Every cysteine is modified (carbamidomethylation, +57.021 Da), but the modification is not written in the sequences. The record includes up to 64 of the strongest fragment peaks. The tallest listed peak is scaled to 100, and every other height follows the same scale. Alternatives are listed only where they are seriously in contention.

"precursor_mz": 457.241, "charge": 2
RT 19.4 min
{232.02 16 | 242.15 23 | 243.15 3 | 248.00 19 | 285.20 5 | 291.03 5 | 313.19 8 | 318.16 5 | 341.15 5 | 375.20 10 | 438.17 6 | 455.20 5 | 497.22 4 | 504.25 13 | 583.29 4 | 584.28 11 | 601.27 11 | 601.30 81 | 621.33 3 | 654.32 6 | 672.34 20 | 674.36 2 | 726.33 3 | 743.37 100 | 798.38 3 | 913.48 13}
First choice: AVAAPEGGNK (probable)
Modifications: none | Molecular formula: C38H64N12O14 | Matched intensity: 71% | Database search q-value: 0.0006 | Order taken from the database: A1-V2, P5-E6, G7-K10
What each peak is:
- 375.20: y4
- 601.30: y6
- 672.34: y7
- 743.37: y8
- 242.15: b3
- 313.19: b4
- 583.29: y6-H2O
- 654.32: y7-H2O
- 726.33: y8-NH3
- 913.48: precursor
- 341.15: internal-PEGG

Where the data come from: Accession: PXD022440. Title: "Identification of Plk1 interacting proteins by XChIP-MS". The material is from Xenopus laevis. Sample conditions: material: chromatin immunoprecipitate from sperm nuclei replicated in egg extract; extract: formaldehyde cross-linked chromatin immunoprecipitation, in-gel tryptic digest. Protein cleavage by trypsin. Note that the instrument was TripleTOF 4600.